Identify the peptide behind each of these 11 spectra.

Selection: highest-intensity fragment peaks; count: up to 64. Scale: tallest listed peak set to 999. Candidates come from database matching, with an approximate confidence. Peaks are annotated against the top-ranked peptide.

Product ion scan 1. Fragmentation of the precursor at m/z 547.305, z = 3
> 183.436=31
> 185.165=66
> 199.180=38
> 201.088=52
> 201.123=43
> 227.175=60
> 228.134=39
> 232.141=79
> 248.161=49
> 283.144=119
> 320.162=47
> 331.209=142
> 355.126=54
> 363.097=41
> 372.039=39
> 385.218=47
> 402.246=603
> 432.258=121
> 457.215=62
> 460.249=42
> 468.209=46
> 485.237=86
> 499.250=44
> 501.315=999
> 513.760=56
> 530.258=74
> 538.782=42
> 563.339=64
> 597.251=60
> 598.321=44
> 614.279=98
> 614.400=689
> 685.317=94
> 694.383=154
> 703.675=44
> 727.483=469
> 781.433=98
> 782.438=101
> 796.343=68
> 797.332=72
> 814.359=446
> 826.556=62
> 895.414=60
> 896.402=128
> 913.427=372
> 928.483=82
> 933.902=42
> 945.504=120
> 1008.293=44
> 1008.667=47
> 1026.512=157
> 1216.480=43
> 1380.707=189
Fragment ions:
y2: 232.141
y3: 331.209
y4: 402.246
y5: 501.315
y6: 614.400
y7: 727.483
y8: 826.556
b4: 485.237
b5: 614.279
b6: 685.317
b7: 814.359
b8: 913.427
b9: 1026.512
y4-17: 385.218
b3-17: 355.126
b4-17: 468.209
b5-17: 597.251
b7-18: 796.343
b7-17: 797.332
b8-18: 895.414
b8-17: 896.402
internal LL-28: 199.180
internal EA: 201.088
internal LL: 227.175
internal NL: 228.134
Best hit: QENLEAEVLLVAVGR (99%)
Species: Saccharomyces cerevisiae; Residues whose order the peaks leave open: Q1-L4, G14-R15

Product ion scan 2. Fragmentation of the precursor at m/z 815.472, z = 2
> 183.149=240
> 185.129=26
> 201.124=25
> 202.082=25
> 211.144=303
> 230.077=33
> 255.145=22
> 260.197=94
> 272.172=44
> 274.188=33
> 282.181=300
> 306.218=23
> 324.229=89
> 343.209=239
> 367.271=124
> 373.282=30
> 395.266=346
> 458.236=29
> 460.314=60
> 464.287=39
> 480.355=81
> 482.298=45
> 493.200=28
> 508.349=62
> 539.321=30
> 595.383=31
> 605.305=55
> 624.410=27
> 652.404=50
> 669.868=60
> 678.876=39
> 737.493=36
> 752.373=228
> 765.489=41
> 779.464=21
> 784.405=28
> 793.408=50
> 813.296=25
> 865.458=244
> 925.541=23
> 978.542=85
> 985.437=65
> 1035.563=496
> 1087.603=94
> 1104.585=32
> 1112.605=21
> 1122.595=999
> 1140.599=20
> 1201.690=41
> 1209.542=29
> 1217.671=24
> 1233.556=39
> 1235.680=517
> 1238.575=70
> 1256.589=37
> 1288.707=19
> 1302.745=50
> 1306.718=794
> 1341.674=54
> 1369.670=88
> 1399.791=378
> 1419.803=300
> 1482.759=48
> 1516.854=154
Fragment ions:
y2: 272.172
y3: 343.209
y4: 458.236
y5: 605.305
y6: 752.373
y7: 865.458
y8: 978.542
y9: 1035.563
y10: 1122.595
y11: 1235.680
y12: 1306.718
y13: 1419.803
y14: 1516.854
b2: 211.144
b3: 324.229
b4: 395.266
b5: 508.349
b6: 595.383
b7: 652.404
b8: 765.489
y2-17: 255.145
y10-18: 1104.585
y11-18: 1217.671
y12-18: 1288.707
b3-18: 306.218
a2: 183.149
a4: 367.271
a5: 480.355
a7: 624.410
a8: 737.493
internal IA: 185.129
internal LS: 201.124
internal PIA: 282.181
internal PIALS: 482.298
internal PIALSG: 539.321
Best hit: LPIALSGLIFFDAPR (99%)
Species: Saccharomyces cerevisiae; Residues whose order the peaks leave open: P14-R15

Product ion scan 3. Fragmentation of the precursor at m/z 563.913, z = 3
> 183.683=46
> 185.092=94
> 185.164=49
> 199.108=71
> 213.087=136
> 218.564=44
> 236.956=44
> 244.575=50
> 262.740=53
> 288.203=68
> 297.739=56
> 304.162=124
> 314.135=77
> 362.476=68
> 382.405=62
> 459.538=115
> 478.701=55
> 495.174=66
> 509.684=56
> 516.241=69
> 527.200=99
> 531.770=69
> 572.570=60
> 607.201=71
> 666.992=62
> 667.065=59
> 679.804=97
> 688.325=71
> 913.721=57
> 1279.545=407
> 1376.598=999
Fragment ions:
y6: 688.325
y11: 1279.545
y12: 1376.598
y12^3+: 459.538
b2: 199.108
b3: 314.135
y12-18^2+: 679.804
internal PS: 185.092
internal PD: 213.087
internal SYDE: 495.174
Best hit: TPDPPSYDESHSTEK (90%)
Species: Saccharomyces cerevisiae; Residues whose order the peaks leave open: T1-P2, P5-E9, S10-K15

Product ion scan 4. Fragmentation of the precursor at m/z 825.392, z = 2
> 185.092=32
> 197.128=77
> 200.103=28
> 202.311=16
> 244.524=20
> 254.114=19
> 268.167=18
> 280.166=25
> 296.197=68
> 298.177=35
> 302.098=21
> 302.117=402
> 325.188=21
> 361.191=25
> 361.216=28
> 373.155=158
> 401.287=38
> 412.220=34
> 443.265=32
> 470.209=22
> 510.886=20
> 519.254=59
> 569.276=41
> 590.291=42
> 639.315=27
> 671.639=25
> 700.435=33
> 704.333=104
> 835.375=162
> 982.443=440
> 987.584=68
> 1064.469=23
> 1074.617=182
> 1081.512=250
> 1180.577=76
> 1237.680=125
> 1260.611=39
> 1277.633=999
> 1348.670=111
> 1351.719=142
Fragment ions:
y4: 519.254
y5: 590.291
y6: 704.333
y7: 835.375
y8: 982.443
y9: 1081.512
y10: 1180.577
y11: 1277.633
y11^2+: 639.315
y12: 1348.670
b2: 302.117
b3: 373.155
b4: 470.209
b5: 569.276
y11-17: 1260.611
internal PV: 197.128
internal QA: 200.103
internal APV: 268.167
internal PVV: 296.197
internal PVVF: 443.265
Best hit: [Acetyl]-MQAPVVFMNASQER (99%)
Species: Saccharomyces cerevisiae; Residues whose order the peaks leave open: M1-Q2, S11-R14

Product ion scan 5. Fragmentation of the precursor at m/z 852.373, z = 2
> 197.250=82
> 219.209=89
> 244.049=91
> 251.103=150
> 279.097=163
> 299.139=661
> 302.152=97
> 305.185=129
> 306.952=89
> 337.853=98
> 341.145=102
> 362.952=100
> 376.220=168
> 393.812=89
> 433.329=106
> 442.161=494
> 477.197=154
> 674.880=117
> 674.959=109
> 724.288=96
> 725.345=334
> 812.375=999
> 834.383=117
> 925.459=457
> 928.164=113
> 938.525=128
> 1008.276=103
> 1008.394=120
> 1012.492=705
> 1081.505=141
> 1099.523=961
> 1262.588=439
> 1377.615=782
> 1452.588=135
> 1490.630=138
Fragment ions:
y7: 725.345
y8: 812.375
y9: 925.459
y10: 1012.492
y11: 1099.523
y12: 1262.588
y13: 1377.615
b3: 442.161
y11-18: 1081.505
a2: 299.139
internal YS: 251.103
internal YD: 279.097
Best hit: YYDYSSLSSSSSTTR (99%)
Species: Saccharomyces cerevisiae; Residues whose order the peaks leave open: S9-R15

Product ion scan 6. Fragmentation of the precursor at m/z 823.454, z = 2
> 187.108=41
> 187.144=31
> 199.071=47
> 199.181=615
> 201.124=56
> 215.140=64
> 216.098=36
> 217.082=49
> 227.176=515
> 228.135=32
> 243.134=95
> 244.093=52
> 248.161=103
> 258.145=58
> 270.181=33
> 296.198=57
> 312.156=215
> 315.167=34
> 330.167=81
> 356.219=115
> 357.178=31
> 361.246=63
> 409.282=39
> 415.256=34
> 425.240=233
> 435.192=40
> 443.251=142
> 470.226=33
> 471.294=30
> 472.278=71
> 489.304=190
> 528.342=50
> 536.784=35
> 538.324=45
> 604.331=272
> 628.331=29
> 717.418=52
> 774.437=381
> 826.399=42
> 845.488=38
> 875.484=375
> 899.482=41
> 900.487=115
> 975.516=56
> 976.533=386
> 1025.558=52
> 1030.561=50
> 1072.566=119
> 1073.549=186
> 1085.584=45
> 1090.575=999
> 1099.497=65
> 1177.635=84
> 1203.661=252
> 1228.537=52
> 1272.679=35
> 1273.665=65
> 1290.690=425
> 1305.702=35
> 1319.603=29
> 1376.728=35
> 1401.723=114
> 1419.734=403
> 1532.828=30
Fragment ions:
y2: 248.161
y3: 361.246
y4: 489.304
y5: 604.331
y6: 717.418
y7: 774.437
y8: 875.484
y9: 976.533
y10: 1090.575
y11: 1203.661
y12: 1290.690
y13: 1419.734
y14: 1532.828
b2: 227.176
b3: 356.219
b4: 443.251
y4-18: 471.294
y4-17: 472.278
y10-18: 1072.566
y10-17: 1073.549
y10-18^2+: 536.784
y12-18: 1272.679
y12-17: 1273.665
y13-18: 1401.723
b4-18: 425.240
b5-18: 538.324
b10-17: 1025.558
a2: 199.181
a4: 415.256
internal LT-28: 187.144
internal ES-18: 199.071
internal SI: 201.124
internal LT: 215.140
internal NT: 216.098
internal ES: 217.082
internal IN: 228.135
internal LE: 243.134
internal DQ: 244.093
internal LES-18: 312.156
internal SIN: 315.167
internal LES: 330.167
internal IDQ: 357.178
Best hit: ILESINTTGIDQLTK (99%)
Species: Saccharomyces cerevisiae; Residues whose order the peaks leave open: T14-K15

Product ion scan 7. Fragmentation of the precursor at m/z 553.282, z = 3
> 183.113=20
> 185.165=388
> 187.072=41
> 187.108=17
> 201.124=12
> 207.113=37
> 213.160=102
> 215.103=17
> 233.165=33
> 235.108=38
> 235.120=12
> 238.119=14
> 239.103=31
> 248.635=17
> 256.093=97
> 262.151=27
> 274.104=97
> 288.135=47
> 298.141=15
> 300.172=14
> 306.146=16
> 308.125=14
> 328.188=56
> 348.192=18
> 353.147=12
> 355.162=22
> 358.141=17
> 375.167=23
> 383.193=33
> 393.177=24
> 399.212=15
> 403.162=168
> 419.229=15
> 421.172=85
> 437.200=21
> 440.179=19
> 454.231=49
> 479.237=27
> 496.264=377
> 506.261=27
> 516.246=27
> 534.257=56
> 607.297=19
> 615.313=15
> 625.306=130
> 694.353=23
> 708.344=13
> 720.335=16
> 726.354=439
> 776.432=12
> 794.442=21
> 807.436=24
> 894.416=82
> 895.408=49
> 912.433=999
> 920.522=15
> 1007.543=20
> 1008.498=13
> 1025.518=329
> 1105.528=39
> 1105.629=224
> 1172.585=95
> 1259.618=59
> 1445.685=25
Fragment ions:
y2: 262.151
y3: 399.212
y4: 496.264
y4^2+: 248.635
y5: 625.306
y6: 726.354
y7: 912.433
y8: 1025.518
y9: 1172.585
y12: 1445.685
b2: 213.160
b3: 328.188
y4-17: 479.237
y5-18: 607.297
y6-18: 708.344
y7-18: 894.416
y7-17: 895.408
y8-17: 1008.498
b6-18: 615.313
a2: 185.165
internal DA: 187.072
internal VD-28: 187.108
internal SF-28: 207.113
internal VD: 215.103
internal SF: 235.108
internal PH: 235.120
internal DAS-18: 256.093
internal DAS: 274.104
internal WT: 288.135
internal IW: 300.172
internal ASF: 306.146
internal SFI: 348.192
internal ASFI: 419.229
internal DASF: 421.172
Best hit: LVDASFIWTEPHSR (99%)
Species: Saccharomyces cerevisiae; Residues whose order the peaks leave open: L1-V2, A4-S5, S13-R14

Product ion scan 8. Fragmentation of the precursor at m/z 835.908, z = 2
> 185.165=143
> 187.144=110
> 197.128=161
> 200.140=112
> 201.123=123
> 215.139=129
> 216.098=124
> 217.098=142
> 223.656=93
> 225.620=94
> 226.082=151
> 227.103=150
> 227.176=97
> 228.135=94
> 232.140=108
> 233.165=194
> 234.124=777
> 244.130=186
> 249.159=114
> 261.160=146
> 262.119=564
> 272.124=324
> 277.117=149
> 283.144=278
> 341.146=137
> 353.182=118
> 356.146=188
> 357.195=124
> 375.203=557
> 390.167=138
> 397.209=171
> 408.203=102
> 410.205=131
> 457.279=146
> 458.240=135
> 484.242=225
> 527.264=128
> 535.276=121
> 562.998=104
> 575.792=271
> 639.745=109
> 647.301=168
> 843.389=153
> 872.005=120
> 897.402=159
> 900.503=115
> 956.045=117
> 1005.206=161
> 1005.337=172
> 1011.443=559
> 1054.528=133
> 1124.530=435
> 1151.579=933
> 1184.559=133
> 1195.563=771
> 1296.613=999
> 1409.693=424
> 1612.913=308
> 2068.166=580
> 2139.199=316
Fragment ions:
y3: 397.209
y4: 484.242
y5: 647.301
y7: 897.402
y8: 1011.443
y9: 1124.530
y10: 1195.563
y11: 1296.613
y12: 1409.693
b2: 262.119
b3: 375.203
b3-18: 357.195
b4-18: 458.240
a2: 234.124
internal LT-28: 187.144
internal LT-18: 197.128
internal LN-28: 200.140
internal LT: 215.139
internal LN: 228.135
internal FL-28: 233.165
internal FL: 261.160
Best hit: NFLTALNSYYSSYK (99%)
Species: Saccharomyces cerevisiae; Residues whose order the peaks leave open: N1-F2, S8-Y9, S12-K14

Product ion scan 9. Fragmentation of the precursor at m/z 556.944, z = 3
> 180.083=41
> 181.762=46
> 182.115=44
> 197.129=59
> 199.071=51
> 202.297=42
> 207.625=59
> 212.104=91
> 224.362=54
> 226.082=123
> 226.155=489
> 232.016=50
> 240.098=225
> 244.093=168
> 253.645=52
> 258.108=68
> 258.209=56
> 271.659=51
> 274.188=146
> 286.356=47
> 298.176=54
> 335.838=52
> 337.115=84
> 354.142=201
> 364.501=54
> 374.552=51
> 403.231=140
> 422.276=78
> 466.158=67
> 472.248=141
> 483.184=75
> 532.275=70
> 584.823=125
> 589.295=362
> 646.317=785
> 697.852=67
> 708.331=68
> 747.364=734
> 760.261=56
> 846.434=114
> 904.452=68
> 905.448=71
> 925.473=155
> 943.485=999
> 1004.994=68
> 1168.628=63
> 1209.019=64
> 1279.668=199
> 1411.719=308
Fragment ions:
y2: 274.188
y3: 403.231
y4: 532.275
y5: 589.295
y6: 646.317
y7: 747.364
y8: 846.434
y9: 943.485
y9^2+: 472.248
y11: 1168.628
y11^2+: 584.823
y13: 1411.719
b2: 258.108
y9-18: 925.473
y12-18: 1279.668
y13-17^2+: 697.852
b2-18: 240.098
b3-18: 354.142
b4-18: 483.184
b6-18: 708.331
b8-18: 904.452
internal PV: 197.129
internal NE-18: 226.082
internal PK: 226.155
internal NE: 244.093
internal PVT: 298.176
internal PKPV: 422.276
b8-18 13C: 905.448
Best hit: EQNEPKPVTGGEEVR (99%)
Species: Saccharomyces cerevisiae; Residues whose order the peaks leave open: E1-Q2, N3-E4, P5-K6, V14-R15

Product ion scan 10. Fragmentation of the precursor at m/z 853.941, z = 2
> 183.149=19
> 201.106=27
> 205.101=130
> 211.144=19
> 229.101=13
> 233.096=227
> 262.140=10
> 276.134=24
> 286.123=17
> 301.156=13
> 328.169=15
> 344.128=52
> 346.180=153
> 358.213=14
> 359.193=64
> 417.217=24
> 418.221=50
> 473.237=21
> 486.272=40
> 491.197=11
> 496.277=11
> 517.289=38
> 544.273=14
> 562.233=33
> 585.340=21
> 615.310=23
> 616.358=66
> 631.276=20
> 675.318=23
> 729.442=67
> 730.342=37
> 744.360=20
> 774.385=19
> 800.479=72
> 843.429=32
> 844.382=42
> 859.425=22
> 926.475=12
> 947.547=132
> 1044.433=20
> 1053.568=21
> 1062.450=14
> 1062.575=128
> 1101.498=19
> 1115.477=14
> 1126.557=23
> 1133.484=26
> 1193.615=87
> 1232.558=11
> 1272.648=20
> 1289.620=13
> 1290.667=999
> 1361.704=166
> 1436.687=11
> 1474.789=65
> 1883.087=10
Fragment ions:
y3: 418.221
y4: 517.289
y5: 616.358
y6: 729.442
y7: 800.479
y8: 947.547
y9: 1062.575
y10: 1193.615
y11: 1290.667
y12: 1361.704
y13: 1474.789
b2: 233.096
b3: 346.180
b4: 417.217
y11-18: 1272.648
b3-18: 328.169
a2: 205.101
internal PM-28: 201.106
internal PM: 229.101
internal PMD: 344.128
internal PMDF: 491.197
internal PMDFA: 562.233
internal PMDFAI: 675.318
Best hit: TMLAPMDFAIVVGWR (99%)
Species: Saccharomyces cerevisiae; Residues whose order the peaks leave open: T1-M2, G13-R15

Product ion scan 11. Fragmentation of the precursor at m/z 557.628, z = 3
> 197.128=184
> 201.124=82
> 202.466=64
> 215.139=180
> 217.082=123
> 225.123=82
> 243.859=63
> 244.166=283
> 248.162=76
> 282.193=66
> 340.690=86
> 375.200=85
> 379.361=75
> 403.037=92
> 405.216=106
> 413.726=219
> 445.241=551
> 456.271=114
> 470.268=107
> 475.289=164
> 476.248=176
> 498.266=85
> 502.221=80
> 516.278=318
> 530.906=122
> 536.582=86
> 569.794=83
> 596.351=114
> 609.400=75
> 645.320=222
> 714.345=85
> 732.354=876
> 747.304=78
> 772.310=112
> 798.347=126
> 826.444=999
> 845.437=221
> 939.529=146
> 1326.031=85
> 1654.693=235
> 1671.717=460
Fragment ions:
y4: 445.241
y5: 516.278
y6: 645.320
y7: 732.354
y8: 845.437
b5: 596.351
b7: 826.444
b7^2+: 413.726
b8: 939.529
b8^2+: 470.268
y5-18: 498.266
y7-18: 714.345
b6-17^2+: 340.690
b7-17^2+: 405.216
b10-17^2+: 569.794
internal PV: 197.128
internal IS: 201.124
internal DT: 217.082
Best hit: KRPVDTEISEAPSNK (90%)
Species: Saccharomyces cerevisiae; Residues whose order the peaks leave open: K1-D5, T6-E7, P12-K15

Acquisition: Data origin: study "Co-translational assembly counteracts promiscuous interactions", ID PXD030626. Source organism: Saccharomyces cerevisiae. Proteins were digested with trypsin. Measured on Orbitrap Fusion Lumos. Fragment peaks have been charge-reduced to 1+ wherever their charge could be determined.